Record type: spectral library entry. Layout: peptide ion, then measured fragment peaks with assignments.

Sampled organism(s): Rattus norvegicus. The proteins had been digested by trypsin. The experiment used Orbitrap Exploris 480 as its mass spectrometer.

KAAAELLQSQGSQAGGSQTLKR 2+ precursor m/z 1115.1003
129.102[1403],
175.119[4707] (y(1)),
226.324[7410],
226.339[1195],
231.098[1200],
303.214[1328] (y(2)),
385.208[1229] (int(AAEL)),
404.214[1331],
471.255[2222] (b(5)),
533.256[1466],
556.345[1347] (a(6)),
584.340[3666] (b(6)),
589.249[1245],
697.423[4825] (b(7)),
787.372[1204],
823.934[1585],
825.482[3047] (b(8)),
831.383[4433],
846.478[3225] (y(8)),
912.514[1425] (b(9)),
917.516[2571] (y(9)),
1015.531[1130] (y(20)²⁺),
1040.572[1577] (b(10)),
1041.516[2411],
1045.573[1258] (y(10)),
1050.557[1967],
1097.605[2525],
1106.087[4643] (precursor-H2O²⁺),
1106.585[8915] (precursor-NH3²⁺),
1132.609[1664] (y(11)),
1188.608[5659],
1317.688[3448] (y(13)),
1398.747[5916],
1404.719[9999] (y(14)),
1512.788[2642],
1532.778[7902] (y(15)),
1572.743[1533],
1645.861[4682] (y(16)),
1758.946[2903] (y(17)),
1887.987[1105] (y(18))
Reliability: 99%

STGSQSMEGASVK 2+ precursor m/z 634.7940
120.081[829],
129.102[8302] (y(1)-H2O),
145.061[1103] (int(GS)),
147.113[4714] (y(1)),
161.092[4149] (a(2)),
175.119[1935],
178.053[790],
189.087[3845] (b(2)),
216.098[945] (int(SQ)),
226.328[2838],
228.098[2840] (b(3)-H2O),
228.134[3229],
233.165[3337],
234.145[1220],
244.165[676],
246.108[722] (b(3)),
246.181[680] (y(2)),
261.160[9999],
267.108[775],
275.171[6600],
333.140[803] (b(4)),
333.213[2019] (y(3)),
339.202[763],
360.228[3399],
374.240[7561],
375.203[1126],
377.255[1227],
459.721[1146] (y(9)-H2O²⁺),
461.272[3086] (y(5)),
488.287[1044],
521.308[2454],
571.362[743],
585.313[1302],
590.315[2319] (y(6)),
617.270[1344],
721.355[3031] (y(7)),
808.387[8385] (y(8)),
936.447[1970] (y(9)),
1023.479[1872] (y(10)),
1080.499[5423] (y(11))
Reliability: 99%